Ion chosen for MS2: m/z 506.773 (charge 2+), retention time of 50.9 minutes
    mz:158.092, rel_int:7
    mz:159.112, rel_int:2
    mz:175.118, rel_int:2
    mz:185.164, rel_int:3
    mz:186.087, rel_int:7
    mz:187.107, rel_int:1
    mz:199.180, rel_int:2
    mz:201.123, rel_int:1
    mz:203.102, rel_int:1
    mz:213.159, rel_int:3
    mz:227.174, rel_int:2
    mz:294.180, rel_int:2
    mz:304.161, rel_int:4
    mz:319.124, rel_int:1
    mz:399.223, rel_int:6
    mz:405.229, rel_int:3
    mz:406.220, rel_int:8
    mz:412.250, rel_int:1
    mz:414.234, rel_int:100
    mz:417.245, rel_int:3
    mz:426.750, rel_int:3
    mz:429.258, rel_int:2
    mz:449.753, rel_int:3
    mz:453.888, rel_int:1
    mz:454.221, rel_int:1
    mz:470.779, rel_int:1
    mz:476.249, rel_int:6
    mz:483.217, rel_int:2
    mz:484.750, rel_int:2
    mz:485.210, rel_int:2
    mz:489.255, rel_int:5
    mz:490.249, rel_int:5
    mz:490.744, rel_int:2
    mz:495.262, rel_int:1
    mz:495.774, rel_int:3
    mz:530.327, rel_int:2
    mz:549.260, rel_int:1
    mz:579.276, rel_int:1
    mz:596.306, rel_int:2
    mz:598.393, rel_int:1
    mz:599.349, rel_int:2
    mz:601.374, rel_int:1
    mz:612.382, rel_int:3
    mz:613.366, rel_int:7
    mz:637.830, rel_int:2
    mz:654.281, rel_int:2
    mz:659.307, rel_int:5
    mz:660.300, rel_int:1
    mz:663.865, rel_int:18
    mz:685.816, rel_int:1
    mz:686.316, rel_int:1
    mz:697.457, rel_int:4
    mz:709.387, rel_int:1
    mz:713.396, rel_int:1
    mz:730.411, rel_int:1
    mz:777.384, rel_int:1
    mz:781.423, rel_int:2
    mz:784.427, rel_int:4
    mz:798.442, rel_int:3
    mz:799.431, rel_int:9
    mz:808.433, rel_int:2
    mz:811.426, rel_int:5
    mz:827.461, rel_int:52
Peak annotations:
m/z 175.118: y1
m/z 304.161: y2
m/z 417.245: y3
m/z 530.327: y4
m/z 730.411: y6
m/z 827.461: y7
m/z 414.234: y7^2+
m/z 449.753: y8^2+
m/z 186.087: b2
m/z 483.217: b5
m/z 596.306: b6
m/z 709.387: b7
m/z 405.229: y7-18^2+
m/z 579.276: b6-17
m/z 158.092: a2
m/z 199.180: int. LL-28
m/z 227.174: int. LL
Rank 1: NAPEALLER
Estimated probability: 0.99
Alternatives: nothing close
Modifications: none; Chemical formula: C43H73N13O15; Calculated mass: 1011.5349 Da; Backbone bonds with an ion: 7 of 8; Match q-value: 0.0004; Measured neutral mass: 1011.531 Da; Stretches of unproven order: E4-A5

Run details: Protein digestion was performed with trypsin. Setup: LTQ Orbitrap Velos, CID.